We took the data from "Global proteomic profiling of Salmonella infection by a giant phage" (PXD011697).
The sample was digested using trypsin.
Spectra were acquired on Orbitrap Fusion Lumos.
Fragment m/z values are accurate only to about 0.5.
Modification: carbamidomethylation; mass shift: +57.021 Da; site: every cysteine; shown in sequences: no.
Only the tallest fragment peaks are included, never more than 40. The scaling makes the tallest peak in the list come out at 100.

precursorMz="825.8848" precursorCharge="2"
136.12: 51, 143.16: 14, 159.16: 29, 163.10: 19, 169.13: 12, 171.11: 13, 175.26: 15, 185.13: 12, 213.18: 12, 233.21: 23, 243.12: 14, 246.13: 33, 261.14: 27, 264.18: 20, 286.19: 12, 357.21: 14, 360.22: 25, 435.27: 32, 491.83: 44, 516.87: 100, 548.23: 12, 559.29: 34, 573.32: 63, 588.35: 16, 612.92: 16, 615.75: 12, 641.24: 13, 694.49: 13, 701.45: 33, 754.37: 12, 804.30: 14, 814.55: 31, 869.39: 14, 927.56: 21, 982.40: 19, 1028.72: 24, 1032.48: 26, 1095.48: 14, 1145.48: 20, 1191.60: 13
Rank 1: YPAGDYHLDLLETGS (90%)
Modifications: none | Molecular formula: C74H107N17O26 | Calculated monoisotopic mass: 1649.7573 Da | Intensity explained: 40% | Backbone bonds with an ion: 6 of 14 | Observed mass: 1649.755 Da | Residues the ladder does not order: Y1-P2, A3-H7, L8-D9, L11-E12, G14-S15
Annotation: y_2+ (163.10); a_2+ (233.21); b_2-H2O+ (243.12); y_3-H2O+ (246.13); b_2+ (261.14); y_3+ (264.18); b_9++ (516.87); b_10++ (573.32); b_12++ (694.49); b_7+ (804.30); b_9+ (1032.48); b_10+ (1145.48)